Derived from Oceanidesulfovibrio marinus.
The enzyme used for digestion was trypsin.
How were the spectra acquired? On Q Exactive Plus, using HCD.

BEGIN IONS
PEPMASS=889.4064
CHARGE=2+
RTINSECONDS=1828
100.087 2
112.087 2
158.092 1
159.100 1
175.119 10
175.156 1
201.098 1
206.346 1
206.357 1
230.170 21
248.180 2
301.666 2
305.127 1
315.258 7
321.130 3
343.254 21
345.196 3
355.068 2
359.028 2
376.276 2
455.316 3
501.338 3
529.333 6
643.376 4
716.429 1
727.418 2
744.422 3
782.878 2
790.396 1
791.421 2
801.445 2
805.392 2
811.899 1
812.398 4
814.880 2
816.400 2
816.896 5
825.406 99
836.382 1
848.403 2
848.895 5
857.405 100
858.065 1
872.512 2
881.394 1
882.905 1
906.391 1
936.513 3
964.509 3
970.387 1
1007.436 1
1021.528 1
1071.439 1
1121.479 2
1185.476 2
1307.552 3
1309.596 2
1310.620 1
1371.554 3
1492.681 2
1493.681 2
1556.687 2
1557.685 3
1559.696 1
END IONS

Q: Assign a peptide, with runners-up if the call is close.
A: (tmt)-LWNTGYGC(cam)QM(ox)M(ox)R
Confidence: very strong

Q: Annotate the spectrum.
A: 112.087 imm R-NH3, 158.092 y1-NH3, 175.119 y1, 230.170 whole tag, 305.127 y2-NH3, 315.258 a1, 343.254 b1, 501.338 a2, 529.333 b2, 643.376 b3, 716.429 a4, 744.422 b4, 801.445 b5, 857.405 prec-CH4SO++, 936.513 a6, 964.509 b6, 970.387 y8-CH4SO, 1021.528 b7, 1071.439 y9-CH4SO, 1185.476 y10-CH4SO, 1371.554 y11-CH4SO

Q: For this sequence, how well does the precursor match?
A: Using the theoretical m/z of 889.4047, one obtains an error of +1.9 ppm.